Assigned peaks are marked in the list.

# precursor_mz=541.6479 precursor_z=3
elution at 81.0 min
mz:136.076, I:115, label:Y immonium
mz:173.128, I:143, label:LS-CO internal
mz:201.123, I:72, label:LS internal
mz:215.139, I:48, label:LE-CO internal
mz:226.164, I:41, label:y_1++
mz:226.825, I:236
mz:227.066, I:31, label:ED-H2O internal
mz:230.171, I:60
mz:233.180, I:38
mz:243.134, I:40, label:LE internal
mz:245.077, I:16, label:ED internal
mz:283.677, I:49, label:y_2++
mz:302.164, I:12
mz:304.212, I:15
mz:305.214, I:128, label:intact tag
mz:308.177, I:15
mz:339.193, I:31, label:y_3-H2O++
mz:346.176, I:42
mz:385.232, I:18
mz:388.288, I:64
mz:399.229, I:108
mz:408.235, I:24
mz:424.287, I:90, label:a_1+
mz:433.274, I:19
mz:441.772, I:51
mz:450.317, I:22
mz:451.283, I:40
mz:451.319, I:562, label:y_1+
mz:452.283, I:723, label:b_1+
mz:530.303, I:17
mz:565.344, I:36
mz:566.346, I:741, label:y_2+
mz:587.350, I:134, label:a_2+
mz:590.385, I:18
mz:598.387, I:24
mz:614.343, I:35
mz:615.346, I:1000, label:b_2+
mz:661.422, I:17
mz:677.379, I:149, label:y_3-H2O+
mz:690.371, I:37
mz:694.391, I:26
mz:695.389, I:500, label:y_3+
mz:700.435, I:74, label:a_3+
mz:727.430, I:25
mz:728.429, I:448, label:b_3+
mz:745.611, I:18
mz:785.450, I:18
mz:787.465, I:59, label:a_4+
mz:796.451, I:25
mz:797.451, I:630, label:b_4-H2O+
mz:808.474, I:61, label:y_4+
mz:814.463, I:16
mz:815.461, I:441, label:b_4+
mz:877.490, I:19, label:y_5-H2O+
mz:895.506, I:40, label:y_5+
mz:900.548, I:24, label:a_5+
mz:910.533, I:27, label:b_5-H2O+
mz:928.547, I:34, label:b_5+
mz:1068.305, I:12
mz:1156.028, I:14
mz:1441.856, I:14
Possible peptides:
* [TMTpro]-FYLSLEDK[TMTpro] (secure, 99%)
Mods: a TMTpro tag on the N-terminus and a TMTpro tag on K8; Chemical formula: C64[13C]14H121N11[15N]4O21; Precursor error: +0.4 ppm; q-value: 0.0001; Order taken from the database: none

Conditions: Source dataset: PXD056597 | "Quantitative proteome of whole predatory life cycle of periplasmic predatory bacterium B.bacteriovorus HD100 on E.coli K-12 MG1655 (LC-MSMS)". organism=Bdellovibrio bacteriovorus HD100. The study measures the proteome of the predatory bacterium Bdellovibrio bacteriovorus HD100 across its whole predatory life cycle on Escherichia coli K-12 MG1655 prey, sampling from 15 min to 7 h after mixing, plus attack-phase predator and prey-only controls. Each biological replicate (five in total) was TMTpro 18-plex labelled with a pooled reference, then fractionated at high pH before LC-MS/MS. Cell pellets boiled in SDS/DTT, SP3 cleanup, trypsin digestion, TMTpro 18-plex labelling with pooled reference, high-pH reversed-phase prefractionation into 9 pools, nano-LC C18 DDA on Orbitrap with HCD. Conditions of this sample: strain: HD100 and K-12 MG1655; material: cell pellet; genotype: wild type; medium: Ca/HEPES buffer. The enzyme used for digestion was trypsin. Mass spectrometer used: Orbitrap Fusion Lumos.